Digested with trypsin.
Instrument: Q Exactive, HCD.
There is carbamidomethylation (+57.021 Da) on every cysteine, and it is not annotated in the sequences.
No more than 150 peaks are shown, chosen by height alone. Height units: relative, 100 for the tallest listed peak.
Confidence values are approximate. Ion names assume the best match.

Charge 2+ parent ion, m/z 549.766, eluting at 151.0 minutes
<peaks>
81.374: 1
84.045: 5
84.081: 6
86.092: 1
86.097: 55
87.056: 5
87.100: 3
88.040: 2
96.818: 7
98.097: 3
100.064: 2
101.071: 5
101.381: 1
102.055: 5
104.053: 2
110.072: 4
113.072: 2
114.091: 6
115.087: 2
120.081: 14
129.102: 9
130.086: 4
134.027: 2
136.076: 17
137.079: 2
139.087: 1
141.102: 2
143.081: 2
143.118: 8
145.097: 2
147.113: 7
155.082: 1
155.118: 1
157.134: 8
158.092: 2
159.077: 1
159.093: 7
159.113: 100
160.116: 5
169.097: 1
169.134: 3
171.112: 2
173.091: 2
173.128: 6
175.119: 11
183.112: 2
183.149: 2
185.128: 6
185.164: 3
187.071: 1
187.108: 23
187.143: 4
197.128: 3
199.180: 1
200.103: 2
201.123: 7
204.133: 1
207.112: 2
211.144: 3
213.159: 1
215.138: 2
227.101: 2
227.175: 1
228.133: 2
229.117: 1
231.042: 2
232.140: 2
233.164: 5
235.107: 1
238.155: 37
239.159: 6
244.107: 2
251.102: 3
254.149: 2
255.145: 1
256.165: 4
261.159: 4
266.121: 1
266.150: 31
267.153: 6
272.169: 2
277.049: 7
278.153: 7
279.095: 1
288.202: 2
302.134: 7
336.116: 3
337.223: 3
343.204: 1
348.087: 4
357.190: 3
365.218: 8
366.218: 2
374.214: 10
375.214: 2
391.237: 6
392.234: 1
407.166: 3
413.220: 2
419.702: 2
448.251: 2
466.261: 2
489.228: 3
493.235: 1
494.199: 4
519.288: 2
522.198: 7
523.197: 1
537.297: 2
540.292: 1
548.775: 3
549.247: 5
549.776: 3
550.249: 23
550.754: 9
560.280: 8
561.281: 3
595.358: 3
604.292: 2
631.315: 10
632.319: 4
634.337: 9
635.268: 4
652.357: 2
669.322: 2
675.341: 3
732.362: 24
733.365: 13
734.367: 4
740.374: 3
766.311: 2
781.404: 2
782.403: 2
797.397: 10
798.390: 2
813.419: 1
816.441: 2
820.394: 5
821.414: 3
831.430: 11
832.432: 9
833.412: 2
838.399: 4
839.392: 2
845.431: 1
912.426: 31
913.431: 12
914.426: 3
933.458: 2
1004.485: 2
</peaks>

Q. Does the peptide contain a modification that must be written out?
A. No, nothing to report.

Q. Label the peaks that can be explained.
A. 147.113 y1 | 278.153 y2 | 391.237 y3 | 634.337 y5 | 797.397 y6 | 912.426 y7 | 187.108 b2 | 302.134 b3 | 129.102 y1-H2O | 130.086 y1-NH3 | 374.214 y3-NH3 | 169.097 b2-H2O | 159.113 a2 | 244.107 internal-GW | 251.102 internal-DY-CO | 279.095 internal-DY | 336.116 internal-DYG | 357.190 internal-GWI | 522.198 internal-DYGW | 84.081 K-NH3 immonium | 86.097 L/I immonium | 88.040 D immonium | 104.053 M immonium | 136.076 Y immonium | 159.093 W immonium | 87.100 L/I immonium isotope | 137.079 Y immonium isotope | 160.116 a2 isotope | 523.197 internal-DYGW isotope | 913.431 y7 isotope

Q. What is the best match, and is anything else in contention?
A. SVDYGWIMK
ID confidence: 99%
Next best: nothing close